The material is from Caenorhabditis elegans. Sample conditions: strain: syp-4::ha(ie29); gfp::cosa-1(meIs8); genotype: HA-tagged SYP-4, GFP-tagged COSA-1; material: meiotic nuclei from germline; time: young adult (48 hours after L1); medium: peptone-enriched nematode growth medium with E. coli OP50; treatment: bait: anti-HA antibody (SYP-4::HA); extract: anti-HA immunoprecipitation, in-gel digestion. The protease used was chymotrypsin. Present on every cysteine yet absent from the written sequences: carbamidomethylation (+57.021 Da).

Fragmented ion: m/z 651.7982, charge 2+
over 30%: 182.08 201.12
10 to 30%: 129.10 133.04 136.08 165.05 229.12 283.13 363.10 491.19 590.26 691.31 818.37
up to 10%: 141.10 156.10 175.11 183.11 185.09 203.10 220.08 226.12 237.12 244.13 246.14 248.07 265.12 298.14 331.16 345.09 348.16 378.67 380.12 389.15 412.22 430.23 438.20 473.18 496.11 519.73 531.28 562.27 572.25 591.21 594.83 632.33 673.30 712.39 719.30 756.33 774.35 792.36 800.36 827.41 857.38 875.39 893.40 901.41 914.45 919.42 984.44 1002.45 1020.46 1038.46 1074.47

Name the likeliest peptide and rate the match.
DICSDKVTTTY [confident]

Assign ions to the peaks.
133.04 imm(C(cam))
136.08 imm(Y)
175.11 int(TT-CO)
182.08 y1
185.09 int(TT-H2O)
201.12 a2
203.10 int(TT)
220.08 int(CS-CO)
229.12 b2
244.13 int(DK)
248.07 int(CS)
265.12 y2-H2O
283.13 y2
331.16 int(SDK)
345.09 int(CSD-H2O)
363.10 int(CSD)
389.15 b3
430.23 int(SDKV)
491.19 int(CSDK)
591.21 b5
691.31 a6
712.39 y6
719.30 b6
800.36 b7-H2O
818.37 b7
827.41 y7
901.41 b8-H2O
914.45 y8
919.42 b8
1002.45 b9-H2O
1020.46 b9
1074.47 y9